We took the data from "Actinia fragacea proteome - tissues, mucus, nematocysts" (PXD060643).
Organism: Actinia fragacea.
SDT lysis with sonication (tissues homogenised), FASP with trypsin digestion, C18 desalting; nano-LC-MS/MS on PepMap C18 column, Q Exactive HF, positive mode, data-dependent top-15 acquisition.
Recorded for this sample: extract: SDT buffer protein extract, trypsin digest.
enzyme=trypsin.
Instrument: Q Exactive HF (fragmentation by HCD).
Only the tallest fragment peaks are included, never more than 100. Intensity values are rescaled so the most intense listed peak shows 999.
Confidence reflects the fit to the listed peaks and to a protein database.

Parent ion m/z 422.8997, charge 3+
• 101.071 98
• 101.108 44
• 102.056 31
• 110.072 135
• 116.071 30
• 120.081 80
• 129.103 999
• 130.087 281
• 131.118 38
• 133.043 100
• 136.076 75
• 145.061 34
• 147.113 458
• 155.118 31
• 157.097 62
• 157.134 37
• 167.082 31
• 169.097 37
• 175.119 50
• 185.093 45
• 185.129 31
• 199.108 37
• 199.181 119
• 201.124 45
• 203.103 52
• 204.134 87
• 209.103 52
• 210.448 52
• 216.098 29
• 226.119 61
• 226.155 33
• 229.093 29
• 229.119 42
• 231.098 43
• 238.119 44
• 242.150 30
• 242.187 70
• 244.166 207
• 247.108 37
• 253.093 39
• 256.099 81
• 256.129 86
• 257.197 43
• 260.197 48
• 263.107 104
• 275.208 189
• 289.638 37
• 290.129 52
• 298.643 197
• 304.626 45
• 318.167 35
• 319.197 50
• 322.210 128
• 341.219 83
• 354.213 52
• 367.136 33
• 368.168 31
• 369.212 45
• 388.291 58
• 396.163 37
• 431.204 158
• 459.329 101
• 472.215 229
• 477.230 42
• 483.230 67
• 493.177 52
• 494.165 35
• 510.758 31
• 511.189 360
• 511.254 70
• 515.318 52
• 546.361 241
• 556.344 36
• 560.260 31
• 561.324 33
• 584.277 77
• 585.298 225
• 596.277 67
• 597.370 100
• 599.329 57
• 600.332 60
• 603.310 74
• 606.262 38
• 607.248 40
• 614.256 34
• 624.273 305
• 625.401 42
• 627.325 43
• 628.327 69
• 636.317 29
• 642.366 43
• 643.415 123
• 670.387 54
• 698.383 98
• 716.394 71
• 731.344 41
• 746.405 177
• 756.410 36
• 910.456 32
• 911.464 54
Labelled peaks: 147.113 (y1 +K) | 275.208 (y2 +K) | 388.291 (y3 +I) | 459.329 (y4 +A) | 546.361 (y5 +S) | 643.415 (y6 +P) | 322.210 (y6++) | 145.061 (b2 +SG) | 396.163 (b4 +NH) | 511.189 (b5 +D) | 256.099 (b5++) | 624.273 (b6 +L) | 129.103 (y1-H2O) | 130.087 (y1-NH3) | 257.197 (y2-H2O) | 625.401 (y6-H2O) | 493.177 (b5-H2O) | 494.165 (b5-NH3) | 606.262 (b6-H2O) | 607.248 (b6-NH3) | 368.168 (a4) | 596.277 (a6) | 238.119 (int(PSA-H2O)) | 256.129 (int(PSA)) | 367.136 (int(NHD)) | 369.212 (int(LPSA)) | 101.108 (imm(K)) | 110.072 (imm(H))
Best match: SGNHDLPSAIKK
Posterior probability: 98%
Close rivals: none in contention
Modifications: none
Theoretical neutral mass: 1265.6728 Da
Mass error: +3.5 ppm
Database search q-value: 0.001
Protein match: 50 kDa hatching enzyme-like (LOC116289245, A0A6P8H6G9)
Residues: 38-49
Observed mass: 1265.677 Da
Likely co-fragmented peptide: VGQEITAK (2+, m/z 423.24): 157.097 (b2) | 319.197 (y3) | 561.324 (y5) | 628.327 (b6) | 746.405 (y7)